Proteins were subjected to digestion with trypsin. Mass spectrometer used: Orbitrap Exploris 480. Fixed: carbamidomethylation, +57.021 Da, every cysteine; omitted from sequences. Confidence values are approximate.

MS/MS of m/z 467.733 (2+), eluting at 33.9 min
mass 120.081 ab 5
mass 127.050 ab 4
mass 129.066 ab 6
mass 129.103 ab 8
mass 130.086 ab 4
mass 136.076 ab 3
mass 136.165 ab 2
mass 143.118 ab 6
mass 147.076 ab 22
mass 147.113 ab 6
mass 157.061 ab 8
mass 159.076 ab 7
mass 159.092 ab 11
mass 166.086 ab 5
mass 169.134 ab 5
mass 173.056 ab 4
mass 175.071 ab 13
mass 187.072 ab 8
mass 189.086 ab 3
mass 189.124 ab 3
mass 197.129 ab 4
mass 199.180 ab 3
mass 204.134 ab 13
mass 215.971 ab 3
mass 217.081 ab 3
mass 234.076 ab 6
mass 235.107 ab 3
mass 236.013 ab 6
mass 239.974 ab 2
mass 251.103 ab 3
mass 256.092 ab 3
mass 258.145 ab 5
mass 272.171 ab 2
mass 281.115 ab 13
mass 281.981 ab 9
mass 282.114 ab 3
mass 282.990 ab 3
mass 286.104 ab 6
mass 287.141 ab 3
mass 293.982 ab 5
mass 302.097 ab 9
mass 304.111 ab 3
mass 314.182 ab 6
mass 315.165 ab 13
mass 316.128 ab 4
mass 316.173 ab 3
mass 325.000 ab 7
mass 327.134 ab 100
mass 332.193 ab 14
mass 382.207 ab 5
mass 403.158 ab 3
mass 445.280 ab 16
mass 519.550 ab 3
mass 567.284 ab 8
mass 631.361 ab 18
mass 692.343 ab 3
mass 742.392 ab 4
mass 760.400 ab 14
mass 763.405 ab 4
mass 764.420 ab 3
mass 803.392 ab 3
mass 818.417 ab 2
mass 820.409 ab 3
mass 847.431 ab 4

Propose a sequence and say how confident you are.
SSEWLQGK 99%

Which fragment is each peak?
129.103 -> y1-H2O, 130.086 -> y1-NH3, 147.076 -> a2, 147.113 -> y1, 157.061 -> b2-H2O, 159.092 -> Imm-W, 175.071 -> b2, 204.134 -> y2, 286.104 -> b3-H2O, 304.111 -> b3, 314.182 -> y3-H2O, 315.165 -> y3-NH3, 332.193 -> y3, 445.280 -> y4, 631.361 -> y5, 742.392 -> y6-H2O, 760.400 -> y6, 847.431 -> y7